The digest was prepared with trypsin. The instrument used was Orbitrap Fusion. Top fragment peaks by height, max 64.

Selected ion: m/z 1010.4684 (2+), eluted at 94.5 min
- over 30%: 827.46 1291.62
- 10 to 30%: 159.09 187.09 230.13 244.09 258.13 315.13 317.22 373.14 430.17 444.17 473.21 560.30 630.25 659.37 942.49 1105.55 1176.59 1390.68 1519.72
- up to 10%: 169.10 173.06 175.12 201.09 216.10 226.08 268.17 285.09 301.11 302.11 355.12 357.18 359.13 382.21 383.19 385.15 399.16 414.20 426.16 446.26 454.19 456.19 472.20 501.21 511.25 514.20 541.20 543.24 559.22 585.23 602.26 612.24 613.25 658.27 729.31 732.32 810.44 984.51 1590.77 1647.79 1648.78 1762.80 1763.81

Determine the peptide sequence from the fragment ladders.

The precursor ion at m/z 1010.4684 carries charge 2+, so its neutral mass is 2018.922 Da.

Reading the y ions from the C-terminus, with water plus a proton (19.018) as the start:
y? 317.22: +298.20 = residues left unassigned
y? 446.26: +129.04 = E
y? 560.30: +114.04 = N
y? 659.37: +99.07 = V
y? 827.46: +168.09 = a gap that fits A + P (order open)
y? 942.49: +115.03 = D
y? 1105.55: +163.06 = Y
y? 1176.59: +71.04 = A
y? 1291.62: +115.03 = D
y? 1390.68: +99.06 = V
y? 1519.72: +129.04 = E
y? 1590.77: +71.05 = A
y? 1647.79: +57.02 = G
y? 1762.80: +115.01 = D
Delta (MH+ - last y): 257.13 = a gap that fits A + W, or E + K, or R + T (order open)

Take a proton (1.007) as the start and read the b series from the N-terminus:
b2 258.13: +257.12 = a gap that fits A + W, or E + K (order open)
b4 430.17: +172.04 = a gap that fits D + G (order open)
b5 501.21: +71.04 = A
b6 630.25: +129.04 = E
b7 729.31: +99.06 = V

Sequence with mass gaps: [257.12]DGAEVDAYD[168.09]VNE[298.20].

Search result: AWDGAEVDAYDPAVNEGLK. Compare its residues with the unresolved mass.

- AW: calculated 257.116, observed 257.12
- PA: calculated 168.090, observed 168.09
- GLK: calculated 298.200, observed 298.20
Whole peptide: calculated 2018.922 Da, measured 2018.922.

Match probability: 0.99
Explained peaks: 827.46 y8 | 1291.62 y12 | 560.30 y5 | 244.09 int(NE) | 942.49 y9 | 1176.59 y11 | 1105.55 y10 | 1390.68 y13 | 258.13 b2 | 373.14 int(DGAE) | 230.13 a2 | 159.09 W immonium | 659.37 y6 | 317.22 y3 | 630.25 b6 | 473.21 a5 | 1519.72 y14 | 430.17 b4 | 501.21 b5 | 446.26 y4 | 729.31 b7 | 302.11 int(WD) | 810.44 y8-NH3 | 173.06 int(DG) | 511.25 int(PAVNE) | 382.21 int(PAVN) | 1648.78 y16 iso1 | 1763.81 y17 iso1 | 359.13 int(WDG) | 201.09 int(AE) | 301.11 int(NEG) | 169.10 int(PA) | 1762.80 y17 | 414.20 int(AVNE) | 602.26 a6 | 357.18 int(GAEV) | 268.17 int(PAV) | 226.08 int(NE-H2O) | 383.19 int(DPAV) | 1647.79 y16 | 612.24 b6-H2O | 216.10 int(NE-CO) | 1590.77 y15